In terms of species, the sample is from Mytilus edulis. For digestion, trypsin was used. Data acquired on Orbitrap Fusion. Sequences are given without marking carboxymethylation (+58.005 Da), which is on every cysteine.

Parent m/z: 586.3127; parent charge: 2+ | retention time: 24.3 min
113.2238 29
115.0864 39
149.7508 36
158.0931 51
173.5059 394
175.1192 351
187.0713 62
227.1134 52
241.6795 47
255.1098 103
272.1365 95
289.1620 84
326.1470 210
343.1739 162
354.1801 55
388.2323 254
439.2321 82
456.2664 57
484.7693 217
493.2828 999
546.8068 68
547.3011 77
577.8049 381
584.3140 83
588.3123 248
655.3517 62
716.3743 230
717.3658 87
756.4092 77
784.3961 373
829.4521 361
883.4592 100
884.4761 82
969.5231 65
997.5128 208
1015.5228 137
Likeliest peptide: ADRLQAEVNR - almost certain
Modified residues: none
Formula: C47H82N18O17
Precursor mass error: +0.3 ppm
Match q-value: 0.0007
Source protein: Paramyosin (MEDL_24660, A0A8S3RM96)
Fragment assignments:
158.0931 → y1-NH3
175.1192 → y1
187.0713 → b2
272.1365 → y2-NH3
289.1620 → y2
326.1470 → b3-NH3
343.1739 → b3
388.2323 → y3
439.2321 → b4-NH3
484.7693 → y8-NH3 2+
493.2828 → y8 2+
577.8049 → p-NH3 2+
584.3140 → b5
588.3123 → y5
655.3517 → b6
716.3743 → y6
784.3961 → b7
829.4521 → y7
883.4592 → b8
997.5128 → b9